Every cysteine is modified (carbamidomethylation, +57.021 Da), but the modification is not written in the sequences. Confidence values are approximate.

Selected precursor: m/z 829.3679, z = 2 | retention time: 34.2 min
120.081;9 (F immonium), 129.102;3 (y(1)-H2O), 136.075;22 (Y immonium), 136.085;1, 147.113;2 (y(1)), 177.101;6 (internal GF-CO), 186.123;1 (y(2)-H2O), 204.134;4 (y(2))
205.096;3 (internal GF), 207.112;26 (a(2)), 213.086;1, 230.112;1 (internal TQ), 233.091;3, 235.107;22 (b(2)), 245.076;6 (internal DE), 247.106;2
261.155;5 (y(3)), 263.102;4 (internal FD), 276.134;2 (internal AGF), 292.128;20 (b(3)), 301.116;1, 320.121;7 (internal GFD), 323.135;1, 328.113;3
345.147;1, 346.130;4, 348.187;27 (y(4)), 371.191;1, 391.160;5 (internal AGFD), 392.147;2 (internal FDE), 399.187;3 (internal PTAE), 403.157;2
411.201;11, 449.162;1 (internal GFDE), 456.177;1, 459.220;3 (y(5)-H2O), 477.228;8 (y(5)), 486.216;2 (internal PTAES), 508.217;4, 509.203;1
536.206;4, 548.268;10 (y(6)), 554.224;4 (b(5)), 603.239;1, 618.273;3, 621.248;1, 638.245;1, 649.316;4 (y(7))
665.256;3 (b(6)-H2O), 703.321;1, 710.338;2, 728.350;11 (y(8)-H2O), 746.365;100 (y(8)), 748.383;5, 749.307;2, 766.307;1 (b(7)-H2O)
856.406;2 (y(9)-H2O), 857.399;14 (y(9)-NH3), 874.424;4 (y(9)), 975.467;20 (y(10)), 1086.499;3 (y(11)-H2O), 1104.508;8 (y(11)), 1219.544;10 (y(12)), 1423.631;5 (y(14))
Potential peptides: {"YAGFDETQPTAESGGK": "near certain"}
Precursor error: -3.3 ppm; Explained intensity: 87%; Backbone bonds with an ion: 14 of 15; Protein's organism: Homo sapiens; Residues whose order the peaks leave open: Y1-A2

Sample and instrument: The analysed material came from Homo sapiens. The fragments were produced by HCD.